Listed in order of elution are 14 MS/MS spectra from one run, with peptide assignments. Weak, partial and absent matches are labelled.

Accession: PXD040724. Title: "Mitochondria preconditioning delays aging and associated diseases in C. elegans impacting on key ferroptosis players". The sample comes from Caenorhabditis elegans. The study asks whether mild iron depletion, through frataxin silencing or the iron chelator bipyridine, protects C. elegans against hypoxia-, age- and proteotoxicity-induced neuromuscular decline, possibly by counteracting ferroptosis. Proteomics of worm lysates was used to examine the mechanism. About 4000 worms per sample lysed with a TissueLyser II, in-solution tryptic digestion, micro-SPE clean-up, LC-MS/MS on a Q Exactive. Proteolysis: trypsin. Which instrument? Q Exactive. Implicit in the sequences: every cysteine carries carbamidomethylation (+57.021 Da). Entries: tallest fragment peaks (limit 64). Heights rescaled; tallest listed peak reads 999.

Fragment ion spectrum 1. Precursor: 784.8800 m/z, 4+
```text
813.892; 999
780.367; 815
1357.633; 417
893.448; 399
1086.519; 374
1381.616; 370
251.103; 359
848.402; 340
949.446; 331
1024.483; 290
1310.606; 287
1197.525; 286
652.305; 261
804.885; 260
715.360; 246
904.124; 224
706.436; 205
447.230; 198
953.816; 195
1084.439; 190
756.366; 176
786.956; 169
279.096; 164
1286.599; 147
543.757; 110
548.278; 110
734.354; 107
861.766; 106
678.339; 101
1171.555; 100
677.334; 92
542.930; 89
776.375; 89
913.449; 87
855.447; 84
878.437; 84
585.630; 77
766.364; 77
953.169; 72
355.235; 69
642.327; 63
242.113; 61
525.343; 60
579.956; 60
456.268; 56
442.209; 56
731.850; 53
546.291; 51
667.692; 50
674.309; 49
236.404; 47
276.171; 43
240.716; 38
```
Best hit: DYFGAHTYELLAKPGTWVHTNWTGTGGR isolated at M+1
Match confidence: 90%
Share of listed intensity explained: 59%
Bonds covered: 13 of 27
Precursor neutral mass: 3135.491 Da (M+1 peak)
Order not shown by the fragments: D1-Y2, G4-E9, P14-V18, G24-R28
Peak annotations:
  251.103 a2
  279.096 b2
  442.209 internal PGTW
  447.230 y5
  542.930 y15^3
  543.757 y10^2
  548.278 y6
  585.630 y16^3
  677.334 y12-18^2
  678.339 y25^4
  734.354 y7
  756.366 y14-18^2
  780.367 parent-17^4
  804.885 y15-18^2
  813.892 y15^2
  848.402 y8
  904.124 y25^3
  913.449 y17^2
  949.446 y9
  1084.439 b9
  1086.519 y10
  1197.525 b10
  1310.606 b11

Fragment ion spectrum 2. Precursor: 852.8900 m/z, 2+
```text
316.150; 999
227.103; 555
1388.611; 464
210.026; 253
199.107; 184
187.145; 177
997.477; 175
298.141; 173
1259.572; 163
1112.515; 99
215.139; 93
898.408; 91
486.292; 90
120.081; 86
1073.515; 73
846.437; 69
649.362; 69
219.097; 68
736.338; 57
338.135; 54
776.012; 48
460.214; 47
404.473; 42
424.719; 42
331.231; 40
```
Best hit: DLSACLTHVDFEPEA isolated at M+1
Match confidence: 99%
Share of listed intensity explained: 77%
Bonds covered: 6 of 14
Precursor neutral mass: 1703.765 Da (M+1 peak)
Order not shown by the fragments: D1-S3, A4-H8, D10-F11, E14-A15
Peak annotations:
  120.081 immonium F
  187.145 internal LT-28
  199.107 internal EP-28
  215.139 internal LT
  219.097 y2
  227.103 internal EP
  298.141 b3-18
  316.150 b3
  898.408 b8
  997.477 b9
  1259.572 b11
  1388.611 b12

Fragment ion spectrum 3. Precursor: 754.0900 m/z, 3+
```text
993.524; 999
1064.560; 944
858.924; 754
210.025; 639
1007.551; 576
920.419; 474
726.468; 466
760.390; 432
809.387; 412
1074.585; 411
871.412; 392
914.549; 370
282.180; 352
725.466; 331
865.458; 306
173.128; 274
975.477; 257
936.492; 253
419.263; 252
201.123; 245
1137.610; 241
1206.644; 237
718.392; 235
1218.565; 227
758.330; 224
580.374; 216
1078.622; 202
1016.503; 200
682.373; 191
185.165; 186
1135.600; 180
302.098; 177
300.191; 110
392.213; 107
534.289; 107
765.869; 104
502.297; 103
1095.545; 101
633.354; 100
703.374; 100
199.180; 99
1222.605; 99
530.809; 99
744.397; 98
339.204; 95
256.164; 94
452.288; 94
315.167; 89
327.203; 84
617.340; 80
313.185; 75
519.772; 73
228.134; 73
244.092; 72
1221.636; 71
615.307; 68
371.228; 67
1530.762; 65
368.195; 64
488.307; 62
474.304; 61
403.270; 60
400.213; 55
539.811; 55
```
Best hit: TVKPGALIGASTVAGAFTEDIIK isolated at M+1
Match confidence: 90%
Share of listed intensity explained: 29%
Bonds covered: 8 of 22
Precursor neutral mass: 2259.248 Da (M+1 peak)
Order not shown by the fragments: T1-V2, K3-G9, A10-V13, T18-E19, D20-K23
Peak annotations:
  173.128 a2
  201.123 b2
  228.134 internal VAG
  339.204 internal PGAL
  419.263 b9^2
  452.288 internal PGALI
  488.307 y4
  539.811 b12-18^2
  718.392 y6
  865.458 y7
  936.492 y8
  993.524 y9
  1064.560 y10
  1078.622 b12-18

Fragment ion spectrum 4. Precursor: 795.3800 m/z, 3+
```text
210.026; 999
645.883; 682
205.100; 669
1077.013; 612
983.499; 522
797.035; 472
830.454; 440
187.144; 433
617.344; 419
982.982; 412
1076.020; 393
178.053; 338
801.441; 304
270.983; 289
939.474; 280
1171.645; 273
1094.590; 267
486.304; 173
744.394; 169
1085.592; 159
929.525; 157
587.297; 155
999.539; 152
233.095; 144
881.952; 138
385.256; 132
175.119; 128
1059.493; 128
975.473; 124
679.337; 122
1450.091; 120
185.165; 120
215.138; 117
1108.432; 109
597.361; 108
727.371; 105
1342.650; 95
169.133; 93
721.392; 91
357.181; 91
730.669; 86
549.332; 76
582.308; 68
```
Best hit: TMWSDFEWENKVNVMTPIR isolated at M+1
Match confidence: 99%
Share of listed intensity explained: 32%
Bonds covered: 10 of 18
Precursor neutral mass: 2383.118 Da (M+1 peak)
Order not shown by the fragments: T1-M2, F6-K11, N13-V14, P17-I18
Peak annotations:
  175.119 y1
  205.100 a2
  233.095 b2
  385.256 y3
  486.304 y4
  617.344 y5
  830.454 y7
  881.952 y14^2
  929.525 y8
  939.474 y15^2
  982.982 y16^2
  1076.020 y17^2

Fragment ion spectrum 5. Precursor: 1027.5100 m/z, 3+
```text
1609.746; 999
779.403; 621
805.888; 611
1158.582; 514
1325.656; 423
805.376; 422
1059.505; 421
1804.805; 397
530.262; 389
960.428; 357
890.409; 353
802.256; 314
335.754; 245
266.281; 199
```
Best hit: FVAQNGEDVVVVVNPDANGNYVYDNVLR isolated at M+1
Match confidence: 50%
Other possibilities: FVAQNGEDVVVVVN[+0.9840]PDANGNYVYDNVLR, probability 10%
Precursor neutral mass: 3079.508 Da (M+1 peak)
Peak annotations (best match):
  779.403 y6
  805.376 y14^2
  960.428 b9
  1059.505 b10
  1158.582 b11
  1609.746 y14

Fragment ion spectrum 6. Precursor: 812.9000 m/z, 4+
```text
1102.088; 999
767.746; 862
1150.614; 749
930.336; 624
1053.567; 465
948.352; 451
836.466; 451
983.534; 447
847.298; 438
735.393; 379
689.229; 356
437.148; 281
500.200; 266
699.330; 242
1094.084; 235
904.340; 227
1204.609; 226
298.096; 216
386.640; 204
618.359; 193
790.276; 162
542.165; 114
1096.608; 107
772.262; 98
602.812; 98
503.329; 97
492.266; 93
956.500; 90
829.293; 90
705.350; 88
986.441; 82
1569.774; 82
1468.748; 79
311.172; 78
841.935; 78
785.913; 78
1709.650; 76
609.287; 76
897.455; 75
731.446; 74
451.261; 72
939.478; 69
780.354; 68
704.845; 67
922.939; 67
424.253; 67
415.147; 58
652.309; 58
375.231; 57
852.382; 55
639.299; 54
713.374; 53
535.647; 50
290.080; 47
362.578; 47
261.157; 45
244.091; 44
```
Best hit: HCEDFTGTPPPVNLLTENELFFADTVRK isolated at M+1
Match confidence: 99%
Share of listed intensity explained: 62%
Bonds covered: 16 of 27
Precursor neutral mass: 3247.571 Da (M+1 peak)
Order not shown by the fragments: H1-C2, E3-D4, P11-L14, E17-E19, F22-A23, T25-K28
Peak annotations:
  244.091 internal EN
  261.157 internal LF
  290.080 internal CE
  298.096 b2
  311.172 internal PVN
  386.640 b6-18^2
  415.147 b7-18^2
  424.253 internal PVNL
  492.266 y8^2
  503.329 y4
  542.165 b4
  618.359 y5
  689.229 b5
  772.262 b6-18
  790.276 b6
  829.293 b7-18
  836.466 y7
  841.935 y14^2
  847.298 b7
  930.336 b8-18
  948.352 b8
  983.534 y8
  1053.567 y18^2
  1096.608 y9
  1102.088 y19^2
  1150.614 y20^2
  1468.748 y12
  1569.774 y13

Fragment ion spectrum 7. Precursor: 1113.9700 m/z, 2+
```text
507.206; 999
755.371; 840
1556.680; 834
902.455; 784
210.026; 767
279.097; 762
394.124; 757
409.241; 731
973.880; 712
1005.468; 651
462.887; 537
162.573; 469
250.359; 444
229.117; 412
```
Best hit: IDYDYYDDFNFCSVYVK isolated at M+1
Match confidence: 85%
Share of listed intensity explained: 55%
Bonds covered: 5 of 16
Precursor neutral mass: 2225.925 Da (M+1 peak)
Order not shown by the fragments: I1-D2, Y3-D4, Y6-F11, C12-V14, Y15-K17
Peak annotations:
  229.117 b2
  279.097 internal DY
  394.124 internal DYD
  409.241 y3
  507.206 b4
  755.371 y6
  1556.680 y12

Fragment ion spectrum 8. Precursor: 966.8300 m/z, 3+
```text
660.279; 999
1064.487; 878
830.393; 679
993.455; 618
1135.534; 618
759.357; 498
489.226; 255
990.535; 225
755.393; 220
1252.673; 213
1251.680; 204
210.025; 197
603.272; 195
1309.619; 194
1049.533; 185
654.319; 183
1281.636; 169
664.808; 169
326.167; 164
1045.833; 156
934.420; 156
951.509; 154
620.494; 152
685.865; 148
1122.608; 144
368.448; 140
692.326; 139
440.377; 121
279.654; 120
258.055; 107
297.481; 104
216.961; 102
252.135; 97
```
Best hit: APPGWFVKPATVPDLWAAYAVGNPGCR isolated at M+1
Match confidence: 90%
Share of listed intensity explained: 63%
Bonds covered: 10 of 26
Precursor neutral mass: 2897.468 Da (M+1 peak)
Order not shown by the fragments: A1-V7, K8-V12, P13-W16, P24-R27
Peak annotations:
  252.135 internal PPG
  489.226 y4
  603.272 y5
  660.279 y6
  755.393 b7
  759.357 y7
  830.393 y8
  993.455 y9
  1064.487 y10
  1135.534 y11
  1251.680 b12
  1252.673 b12+i

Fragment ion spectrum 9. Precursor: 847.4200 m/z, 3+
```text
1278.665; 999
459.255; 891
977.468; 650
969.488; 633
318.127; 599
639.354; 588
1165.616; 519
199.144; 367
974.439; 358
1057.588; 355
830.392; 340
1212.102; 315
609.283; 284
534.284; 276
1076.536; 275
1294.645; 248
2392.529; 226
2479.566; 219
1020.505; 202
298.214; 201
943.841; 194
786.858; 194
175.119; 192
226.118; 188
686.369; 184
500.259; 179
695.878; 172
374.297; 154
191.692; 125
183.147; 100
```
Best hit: MWITNSGEAQVFVVFANADPSQK isolated at M+1
Match confidence: 60%
Precursor neutral mass: 2539.238 Da (M+1 peak)
Peak annotations:
  318.127 b2
  459.255 y4
  830.392 y8
  977.468 y9
  1076.536 y10

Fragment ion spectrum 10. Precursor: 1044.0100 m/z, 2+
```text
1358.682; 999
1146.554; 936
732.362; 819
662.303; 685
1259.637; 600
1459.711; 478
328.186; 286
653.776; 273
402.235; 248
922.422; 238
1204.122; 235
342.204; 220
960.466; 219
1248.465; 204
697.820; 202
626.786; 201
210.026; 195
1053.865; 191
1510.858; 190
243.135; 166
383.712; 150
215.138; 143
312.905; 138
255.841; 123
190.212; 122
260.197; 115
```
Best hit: GMYQALYIWIDGSGENIR isolated at M+1
Match confidence: 60%
Precursor neutral mass: 2086.005 Da (M+1 peak)
Peak annotations:
  732.362 y7
  960.466 y9
  1146.554 y10
  1259.637 y11

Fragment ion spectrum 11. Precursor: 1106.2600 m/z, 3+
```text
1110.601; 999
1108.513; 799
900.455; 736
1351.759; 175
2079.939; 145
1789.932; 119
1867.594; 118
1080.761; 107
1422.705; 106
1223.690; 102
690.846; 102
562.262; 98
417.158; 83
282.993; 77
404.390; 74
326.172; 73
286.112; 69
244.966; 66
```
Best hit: TN[+0.9840]GPIDVTPFVQKEPIDIGALPIPQLGGDWK
Match confidence: 30%
Other possibilities: TNGPIDVTPFVQKEPIDIGALPIPQLGGDWK isolated at M+1, probability 30%
Precursor neutral mass: 3315.758 Da
Peak annotations (best match):
  326.172 internal PID
  562.262 y5
  900.455 y8
  1110.601 y10
  1223.690 y11
  1351.759 y13

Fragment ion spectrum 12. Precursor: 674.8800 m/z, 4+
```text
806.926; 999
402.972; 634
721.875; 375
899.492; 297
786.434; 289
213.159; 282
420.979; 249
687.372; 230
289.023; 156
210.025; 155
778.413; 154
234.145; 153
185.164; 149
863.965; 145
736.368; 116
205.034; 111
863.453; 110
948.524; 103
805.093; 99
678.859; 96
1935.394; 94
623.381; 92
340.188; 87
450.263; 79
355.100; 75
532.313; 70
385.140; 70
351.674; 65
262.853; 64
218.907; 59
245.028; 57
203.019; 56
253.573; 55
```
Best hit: IVAPELYIAIGISGAIQHLAGMKDSK isolated at M+1
Match confidence: 90%
Share of listed intensity explained: 52%
Bonds covered: 9 of 25
Precursor neutral mass: 2695.491 Da (M+1 peak)
Order not shown by the fragments: I1-V2, A3-L6, I8-A9, S13-L19, A20-D24, S25-K26
Peak annotations:
  185.164 a2
  213.159 b2
  234.145 y2
  340.188 internal PEL
  623.381 b6
  687.372 internal PELYIA
  721.875 y14^2
  736.368 y7
  778.413 y15^2
  786.434 b7
  806.926 y16^2
  863.453 y17^2

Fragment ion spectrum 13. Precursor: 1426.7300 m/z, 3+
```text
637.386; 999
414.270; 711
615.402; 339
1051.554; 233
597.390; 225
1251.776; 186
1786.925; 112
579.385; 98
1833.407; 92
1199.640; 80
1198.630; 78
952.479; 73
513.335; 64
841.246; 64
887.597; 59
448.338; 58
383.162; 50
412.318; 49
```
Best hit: AAIRDDNPVVFLENEILYGQSFPVGDEVLSDDFVVPIGK isolated at M+1
Match confidence: 50%
Other possibilities: AAIRDDNPVVFLEN[+0.9840]EILYGQSFPVGDEVLSDDFVVPIGK, probability 10%
Precursor neutral mass: 4277.168 Da (M+1 peak)
Peak annotations (best match):
  414.270 y4
  513.335 y5
  952.479 b9
  1051.554 b10
  1198.630 b11
  1199.640 b11+i
  1833.407 b33^2

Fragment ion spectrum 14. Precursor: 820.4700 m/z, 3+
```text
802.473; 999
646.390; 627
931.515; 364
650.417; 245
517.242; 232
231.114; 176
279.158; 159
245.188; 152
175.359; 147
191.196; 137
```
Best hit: VMAGSAILGSVILAMIEGVGLVTTR isolated at M+1
Match confidence: 60%
Precursor neutral mass: 2458.388 Da (M+1 peak)
Peak annotations:
  231.114 b2
  517.242 b6
  646.390 y6
  802.473 y8
  931.515 y9